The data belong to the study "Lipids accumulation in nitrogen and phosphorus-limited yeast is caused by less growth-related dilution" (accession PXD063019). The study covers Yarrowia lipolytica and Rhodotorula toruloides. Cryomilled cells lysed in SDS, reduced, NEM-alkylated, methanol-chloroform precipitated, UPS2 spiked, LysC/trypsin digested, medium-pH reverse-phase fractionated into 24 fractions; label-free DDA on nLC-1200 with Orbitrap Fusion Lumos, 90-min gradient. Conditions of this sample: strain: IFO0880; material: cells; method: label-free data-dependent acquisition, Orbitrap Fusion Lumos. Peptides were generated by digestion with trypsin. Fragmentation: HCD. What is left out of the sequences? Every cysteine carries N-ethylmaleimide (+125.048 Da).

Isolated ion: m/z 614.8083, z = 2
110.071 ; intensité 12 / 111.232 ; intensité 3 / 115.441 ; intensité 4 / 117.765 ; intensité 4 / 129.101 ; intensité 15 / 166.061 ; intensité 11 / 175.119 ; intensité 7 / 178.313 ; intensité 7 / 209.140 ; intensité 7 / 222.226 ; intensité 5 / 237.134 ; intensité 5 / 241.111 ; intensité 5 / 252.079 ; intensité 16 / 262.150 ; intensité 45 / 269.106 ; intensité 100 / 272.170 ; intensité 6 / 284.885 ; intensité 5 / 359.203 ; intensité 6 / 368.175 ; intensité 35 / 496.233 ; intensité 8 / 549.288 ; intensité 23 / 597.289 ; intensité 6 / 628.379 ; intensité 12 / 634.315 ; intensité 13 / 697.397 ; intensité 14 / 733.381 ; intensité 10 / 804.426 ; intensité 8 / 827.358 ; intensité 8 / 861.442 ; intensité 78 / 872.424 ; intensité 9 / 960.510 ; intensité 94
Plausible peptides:
1. MHVGAVSAVDSR: 0.99
Precursor error: -0.8 ppm; Explained intensity: 77%; Cleavages seen: 8 of 11; Residues whose order the peaks leave open: S7-D10
Assignments: 110.07 = Imm-H | 175.12 = y1 | 209.14 = int HV-CO | 237.13 = int HV | 241.11 = a2 | 262.15 = y2 | 269.11 = b2 | 368.18 = b3 | 496.23 = b5 | 549.29 = y11^2 | 634.32 = y6 | 733.38 = y7 | 804.43 = y8 | 861.44 = y9 | 960.51 = y10